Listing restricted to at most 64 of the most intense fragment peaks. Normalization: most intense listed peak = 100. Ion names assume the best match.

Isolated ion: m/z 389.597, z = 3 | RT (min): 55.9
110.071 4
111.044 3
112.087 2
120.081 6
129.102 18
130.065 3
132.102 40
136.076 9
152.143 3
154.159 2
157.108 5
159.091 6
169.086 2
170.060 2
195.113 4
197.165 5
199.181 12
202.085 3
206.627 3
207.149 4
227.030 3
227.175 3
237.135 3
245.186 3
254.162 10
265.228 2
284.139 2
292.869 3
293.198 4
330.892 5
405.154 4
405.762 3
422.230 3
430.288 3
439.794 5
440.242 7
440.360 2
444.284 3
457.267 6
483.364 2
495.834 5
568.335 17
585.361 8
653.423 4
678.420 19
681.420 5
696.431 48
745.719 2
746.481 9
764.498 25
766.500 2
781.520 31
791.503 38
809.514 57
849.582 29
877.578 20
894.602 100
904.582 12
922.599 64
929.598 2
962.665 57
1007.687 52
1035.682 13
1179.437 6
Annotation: 112.09 is immonium R-NH3, 132.10 is y1, 159.09 is immonium W, 227.18 is y2-H2O, 237.14 is b2-NH3, 245.19 is y2, 254.16 is b2, 284.14 is internal-PW, 422.23 is b3-H2O, 440.24 is b3, 483.36 is internal-KKIL, 568.34 is b4, 678.42 is b5-H2O, 696.43 is b5, 766.50 is internal-PWKKIL, 781.52 is a6, 791.50 is b6-H2O, 809.51 is b6, 894.60 is a7, 904.58 is b7-H2O, 922.60 is b7, 1007.69 is a8, 1035.68 is b8
Proposed peptide: RPWKKILIL [confident]
Chemical formula: C58H99N15O10
Calculated mass: 1165.7699 Da
Bonds covered: 7 of 8
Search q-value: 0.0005
Source protein: Serine palmitoyltransferase 2 (SPTLC2, O15270)
Protein positions: 305-313
Precursor neutral mass: 1165.769 Da

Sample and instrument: Sample species: Homo sapiens. Recorded for this sample: material: lung tumor tissue; clinical group: non-small cell lung carcinoma; extract: MHC class I immunoprecipitation (W6/32), eluted peptides. Prep note: protease digestion skipped. Instrument: orbitrap.